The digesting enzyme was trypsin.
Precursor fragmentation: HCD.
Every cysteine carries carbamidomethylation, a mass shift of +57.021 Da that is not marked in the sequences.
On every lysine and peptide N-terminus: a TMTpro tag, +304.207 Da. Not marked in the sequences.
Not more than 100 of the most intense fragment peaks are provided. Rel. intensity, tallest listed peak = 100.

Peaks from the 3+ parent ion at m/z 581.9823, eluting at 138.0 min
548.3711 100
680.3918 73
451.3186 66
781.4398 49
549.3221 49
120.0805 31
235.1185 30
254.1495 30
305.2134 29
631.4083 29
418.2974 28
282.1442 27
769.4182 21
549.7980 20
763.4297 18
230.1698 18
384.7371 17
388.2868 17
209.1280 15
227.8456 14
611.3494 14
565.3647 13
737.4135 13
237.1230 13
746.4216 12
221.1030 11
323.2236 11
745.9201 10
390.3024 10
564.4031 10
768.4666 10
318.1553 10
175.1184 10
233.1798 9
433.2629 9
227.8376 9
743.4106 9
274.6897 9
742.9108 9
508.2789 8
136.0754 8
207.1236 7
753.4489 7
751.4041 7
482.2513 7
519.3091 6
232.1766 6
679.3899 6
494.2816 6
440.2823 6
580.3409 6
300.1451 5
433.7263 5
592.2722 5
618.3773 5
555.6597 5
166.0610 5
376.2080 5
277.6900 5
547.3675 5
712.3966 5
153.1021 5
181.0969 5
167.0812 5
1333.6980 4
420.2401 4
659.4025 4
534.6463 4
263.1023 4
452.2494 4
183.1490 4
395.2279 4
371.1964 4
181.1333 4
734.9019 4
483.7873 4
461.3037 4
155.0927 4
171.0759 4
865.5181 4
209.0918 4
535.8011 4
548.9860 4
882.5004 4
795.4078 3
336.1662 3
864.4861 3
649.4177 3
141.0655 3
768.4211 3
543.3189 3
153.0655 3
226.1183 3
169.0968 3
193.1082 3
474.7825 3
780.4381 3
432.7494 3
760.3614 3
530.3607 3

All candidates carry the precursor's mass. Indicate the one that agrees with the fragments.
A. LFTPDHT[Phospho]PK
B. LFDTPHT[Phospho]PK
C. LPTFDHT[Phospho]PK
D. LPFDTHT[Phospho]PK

(B)
Matched b and y ions per candidate: 7 for A, 10 for B, 6 for C and 6 for D.

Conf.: confident
Assignments: y2 (548.3711), b3 (680.3918), y1 (451.3186), b4 (781.4398), p-98(3+) (549.3221), Imm-F (120.0805), internal PH (235.1185), whole tag (305.2134), y3-98 (631.4083), b1 (418.2974), b7-98(2+) (549.7980), b4-18 (763.4297), y4-98(2+) (384.7371), b2 (565.3647), a1 (390.3024), y4-98 (768.4666), internal TPH-18 (318.1553), y5-98(2+) (433.2629), y2(2+) (274.6897), b6(2+) (508.2789), internal PH-28 (207.1236), a4 (753.4489), y5(2+) (482.2513), y4(2+) (433.7263), internal FD (263.1023), y6-98(2+) (483.7873), y5-98 (865.5181), internal TPH (336.1662), y2-18 (530.3607)